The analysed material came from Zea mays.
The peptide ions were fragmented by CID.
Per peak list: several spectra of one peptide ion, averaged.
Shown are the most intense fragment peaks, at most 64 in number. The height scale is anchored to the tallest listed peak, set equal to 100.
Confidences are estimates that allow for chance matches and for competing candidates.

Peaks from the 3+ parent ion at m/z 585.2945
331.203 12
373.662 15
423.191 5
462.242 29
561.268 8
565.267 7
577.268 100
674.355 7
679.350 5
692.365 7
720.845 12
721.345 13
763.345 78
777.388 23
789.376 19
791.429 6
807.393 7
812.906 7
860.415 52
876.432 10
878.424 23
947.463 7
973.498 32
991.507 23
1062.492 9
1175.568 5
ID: EALAGHLDALWDMVGR - 99%
Modified residues: none
Elemental formula: C77H120N22O23S
Calculated monoisotopic mass: 1752.8617 Da
Cleavages seen: 11 of 15
Residues the ladder does not order: A4-H6, V14-R16
Annotated peaks:
  331.203 y3
  373.662 y6-17^2
  423.191 int GHLD
  462.242 y4
  561.268 b6-18
  577.268 y5
  674.355 b7-18
  692.365 b7
  720.845 y13^2
  721.345 y13^2 M+1
  763.345 y6
  777.388 y14^2
  789.376 b8-18
  807.393 b8
  812.906 y15^2
  860.415 b9-18
  876.432 y7
  878.424 b9
  947.463 y8
  973.498 b10-18
  991.507 b10
  1062.492 y9
  1175.568 y10